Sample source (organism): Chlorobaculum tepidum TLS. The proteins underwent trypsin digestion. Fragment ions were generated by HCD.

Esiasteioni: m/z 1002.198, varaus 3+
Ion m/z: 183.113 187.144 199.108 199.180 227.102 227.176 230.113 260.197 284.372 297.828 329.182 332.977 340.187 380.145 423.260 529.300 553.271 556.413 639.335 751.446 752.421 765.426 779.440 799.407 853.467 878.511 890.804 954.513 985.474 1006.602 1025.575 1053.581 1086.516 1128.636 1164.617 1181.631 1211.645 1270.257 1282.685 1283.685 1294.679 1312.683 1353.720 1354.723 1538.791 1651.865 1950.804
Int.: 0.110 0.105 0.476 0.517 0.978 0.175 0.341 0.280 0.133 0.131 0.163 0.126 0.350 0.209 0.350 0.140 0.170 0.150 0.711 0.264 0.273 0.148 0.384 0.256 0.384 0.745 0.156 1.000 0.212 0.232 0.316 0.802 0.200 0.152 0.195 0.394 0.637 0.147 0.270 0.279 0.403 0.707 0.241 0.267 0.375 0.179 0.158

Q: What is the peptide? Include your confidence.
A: LISNTLHVFGETPELATQVTTISEYLK
Certainty: very strong

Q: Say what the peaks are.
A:
ion	m/z
y2	260.197
y3	423.260
y5	639.335
y6	752.421
y7	853.467
y8	954.513
y9	1053.581
y10	1181.631
y11	1282.685
y12	1353.720
b2	227.176
b5	529.300
b7	779.440
b8	878.511
b9	1025.575
b11	1211.645
b12	1312.683
b14	1538.791
b15	1651.865
y10-NH3	1164.617
b12-H2O	1294.679
a2	199.180
a7	751.446
internal-TP	199.108
internal-PE	227.102
internal-TQ	230.113
internal-NTL	329.182
internal-PEL	340.187
internal-SEY	380.145
y11 iso1	1283.685
y12 iso1	1354.723

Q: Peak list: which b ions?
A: b2, b5, b7, b8, b9, b11, b12, b14 and b15.

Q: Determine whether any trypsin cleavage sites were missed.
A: None.

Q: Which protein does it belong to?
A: magnesium chelatase (CT1955, H2VFJ5), residues 738 to 764.

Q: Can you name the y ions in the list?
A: y2, y3, y5, y6, y7, y8, y9, y10, y11 and y12.